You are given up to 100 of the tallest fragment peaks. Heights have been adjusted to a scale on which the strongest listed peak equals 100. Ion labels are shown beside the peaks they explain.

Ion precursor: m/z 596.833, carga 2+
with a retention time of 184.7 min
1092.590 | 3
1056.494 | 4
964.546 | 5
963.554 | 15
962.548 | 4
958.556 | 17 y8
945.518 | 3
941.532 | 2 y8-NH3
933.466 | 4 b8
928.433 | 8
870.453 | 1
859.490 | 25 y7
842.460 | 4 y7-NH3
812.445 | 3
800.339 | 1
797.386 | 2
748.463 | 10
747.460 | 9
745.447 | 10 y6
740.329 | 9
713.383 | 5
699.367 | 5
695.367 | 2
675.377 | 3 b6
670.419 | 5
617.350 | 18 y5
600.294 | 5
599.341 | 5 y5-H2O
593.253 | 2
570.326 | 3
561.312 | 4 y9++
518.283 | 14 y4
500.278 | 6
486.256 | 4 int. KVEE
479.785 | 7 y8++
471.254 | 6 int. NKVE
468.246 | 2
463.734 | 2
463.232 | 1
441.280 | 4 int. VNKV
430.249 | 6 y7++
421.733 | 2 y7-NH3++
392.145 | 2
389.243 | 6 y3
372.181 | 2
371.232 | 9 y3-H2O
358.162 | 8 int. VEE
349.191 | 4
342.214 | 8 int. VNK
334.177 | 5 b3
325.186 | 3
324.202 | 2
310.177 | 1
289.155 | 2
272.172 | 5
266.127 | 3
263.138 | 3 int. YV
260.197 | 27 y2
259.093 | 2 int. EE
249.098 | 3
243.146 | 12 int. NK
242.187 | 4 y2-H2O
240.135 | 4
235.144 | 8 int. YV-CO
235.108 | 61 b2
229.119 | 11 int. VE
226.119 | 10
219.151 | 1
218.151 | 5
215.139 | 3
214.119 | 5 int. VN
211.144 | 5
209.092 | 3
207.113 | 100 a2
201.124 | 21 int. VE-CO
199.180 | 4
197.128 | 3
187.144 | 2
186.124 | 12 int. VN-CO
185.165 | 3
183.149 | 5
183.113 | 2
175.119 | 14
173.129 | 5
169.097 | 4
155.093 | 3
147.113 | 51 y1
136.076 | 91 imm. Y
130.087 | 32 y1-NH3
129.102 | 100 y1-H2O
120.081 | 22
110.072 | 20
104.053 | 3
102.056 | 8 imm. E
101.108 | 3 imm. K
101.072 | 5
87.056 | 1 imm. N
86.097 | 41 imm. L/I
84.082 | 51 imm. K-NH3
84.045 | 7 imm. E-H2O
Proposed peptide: AYVNKVEELK
P(correct): 0.99
Modifications: none; Elemental formula: C54H89N13O17; Theoretical neutral mass: 1191.6499 Da; Cleavages seen: 9 of 9; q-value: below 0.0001; Observed mass: 1191.651 Da; Order not fixed by the main ion series: none

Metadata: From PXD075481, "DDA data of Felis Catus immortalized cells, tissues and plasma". The sample was taken from Felis catus. Conditions of this sample: material: brain tissue; health: healthy. For digestion, trypsin was used. Tandem mass spectra were obtained on Q Exactive HF by means of HCD fragmentation.